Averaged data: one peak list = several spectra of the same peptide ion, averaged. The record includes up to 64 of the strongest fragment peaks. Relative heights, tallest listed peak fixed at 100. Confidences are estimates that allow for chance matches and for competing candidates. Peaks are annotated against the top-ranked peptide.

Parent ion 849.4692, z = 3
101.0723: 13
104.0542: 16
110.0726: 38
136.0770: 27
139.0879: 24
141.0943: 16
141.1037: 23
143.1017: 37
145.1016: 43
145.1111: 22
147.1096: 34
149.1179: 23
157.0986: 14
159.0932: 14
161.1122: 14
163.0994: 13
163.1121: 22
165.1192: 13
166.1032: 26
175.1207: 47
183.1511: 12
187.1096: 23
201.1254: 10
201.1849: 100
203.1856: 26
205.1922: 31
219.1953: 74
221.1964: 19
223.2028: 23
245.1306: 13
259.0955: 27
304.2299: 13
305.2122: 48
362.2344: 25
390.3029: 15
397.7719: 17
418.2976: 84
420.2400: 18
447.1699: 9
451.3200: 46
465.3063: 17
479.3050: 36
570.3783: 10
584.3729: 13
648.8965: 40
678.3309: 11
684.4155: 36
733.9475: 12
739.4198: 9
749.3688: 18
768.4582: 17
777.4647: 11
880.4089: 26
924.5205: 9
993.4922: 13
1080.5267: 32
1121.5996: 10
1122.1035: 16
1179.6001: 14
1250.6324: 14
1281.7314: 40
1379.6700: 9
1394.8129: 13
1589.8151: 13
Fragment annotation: immonium M 104.0542, immonium Y 136.0770, y1 175.1207, cleaved tag 305.2122, b1 362.2344, b2²⁺ 397.7719, y3-NH3 447.1699, b3²⁺ 479.3050, b5²⁺ 584.3729, b6²⁺ 648.8965, y5 678.3309, b7²⁺ 684.4155, b8²⁺ 733.9475, y6 749.3688, b9-H2O²⁺ 768.4582, b9²⁺ 777.4647, y7 880.4089, y8 993.4922, y9 1080.5267, y10 1179.6001, y11 1250.6324, y12 1379.6700, y14 1589.8151
Sequence: [iTRAQ8plex]-GK[iTRAQ8plex]YPLEAVSIMATIC[Carbamidomethyl]ER
Confidence: 0.99
Monoisotopic mass: 2545.3858 Da
Share of listed intensity explained: 33%
From protein: Pyruvate kinase I (pykF, P0AD61)
Protein positions: 318-334
Species: Escherichia coli
Order not shown by the fragments: P4-L5, T13-E16

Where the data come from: Source organism: Escherichia coli. Fragmentation was done with HCD.